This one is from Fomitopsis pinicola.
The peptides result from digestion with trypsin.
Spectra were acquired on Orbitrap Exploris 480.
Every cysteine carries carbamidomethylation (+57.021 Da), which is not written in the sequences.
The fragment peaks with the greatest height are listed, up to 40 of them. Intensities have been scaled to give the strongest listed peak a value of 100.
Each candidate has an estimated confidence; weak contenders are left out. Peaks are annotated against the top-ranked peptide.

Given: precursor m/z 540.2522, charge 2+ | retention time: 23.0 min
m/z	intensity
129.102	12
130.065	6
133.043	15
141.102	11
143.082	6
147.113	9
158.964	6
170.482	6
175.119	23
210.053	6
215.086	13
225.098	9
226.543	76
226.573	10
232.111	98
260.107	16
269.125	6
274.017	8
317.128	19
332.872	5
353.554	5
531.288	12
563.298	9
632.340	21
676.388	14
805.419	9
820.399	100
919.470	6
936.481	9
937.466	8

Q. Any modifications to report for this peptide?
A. No reportable modification.

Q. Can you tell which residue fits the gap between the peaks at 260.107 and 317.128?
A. That is a gap of 57.021, so it matches glycine (G) (residue mass 57.021).

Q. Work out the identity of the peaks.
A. y1 +R (175.12), y5 (531.29), y6 +T (632.34), y8 +GM (820.40), y9 +V (919.47), b2 +CV (260.11), b3 +G (317.13), a1 (133.04), a2 (232.11)

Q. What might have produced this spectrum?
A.
  CVGMTGAVER [very strong, 99%]

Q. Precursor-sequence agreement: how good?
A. We calculate m/z 540.2523, so the error is -0.1 ppm.

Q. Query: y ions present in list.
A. y1, y5, y6, y8 and y9.

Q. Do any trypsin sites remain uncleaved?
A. Zero missed sites.

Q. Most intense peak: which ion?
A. The peak at m/z 820.399 comes from y8, that is, the last 8 residues (GMTGAVER), charge 1+.